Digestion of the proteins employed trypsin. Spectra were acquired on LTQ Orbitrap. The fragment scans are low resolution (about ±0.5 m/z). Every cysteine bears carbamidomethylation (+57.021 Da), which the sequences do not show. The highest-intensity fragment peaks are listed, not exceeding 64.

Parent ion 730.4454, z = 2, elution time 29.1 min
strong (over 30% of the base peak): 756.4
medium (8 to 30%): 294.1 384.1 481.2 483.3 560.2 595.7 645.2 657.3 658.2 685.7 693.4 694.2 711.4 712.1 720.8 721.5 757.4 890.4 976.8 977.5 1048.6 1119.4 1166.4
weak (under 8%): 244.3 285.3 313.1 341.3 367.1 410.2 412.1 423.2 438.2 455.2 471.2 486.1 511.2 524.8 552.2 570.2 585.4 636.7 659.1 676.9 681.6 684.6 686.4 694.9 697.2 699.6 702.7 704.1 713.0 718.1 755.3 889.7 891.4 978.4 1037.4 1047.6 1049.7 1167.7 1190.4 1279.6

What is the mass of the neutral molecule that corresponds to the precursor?
It comes to 1458.876 Da, via (m/z − 1.00728) × 2.

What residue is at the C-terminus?
R = arginine.

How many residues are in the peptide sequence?
It contains 14 residues.

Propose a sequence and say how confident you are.
VAVAAASK(+6)PHVEIR(+6)
Assignment confidence: near certain

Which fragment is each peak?
294.1 [y2], 313.1 [a4], 341.3 [b4], 384.1 [a5], 412.1 [b5], 423.2 [y3], 455.2 [a6], 483.3 [b6], 524.8 [y9^2], 552.2 [b7-H2O], 560.2 [y10^2], 570.2 [b7], 595.7 [y11^2], 645.2 [y12^2], 721.5 [parent-H2O^2], 756.4 [y6], 757.4 [y6+i], 890.4 [y7], 891.4 [y7+i], 977.5 [y8], 978.4 [y8+i], 1037.4 [b11], 1048.6 [y9], 1049.7 [y9+i], 1119.4 [y10], 1166.4 [b12], 1279.6 [b13]

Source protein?
Cellular retinoic acid-binding protein 1 (Crabp1, P62965), residues 32 to 45.

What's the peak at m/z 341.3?
Ion: b4. m/z: 341.3. Corresponds to the first 4 residues (VAVA), charge 1+.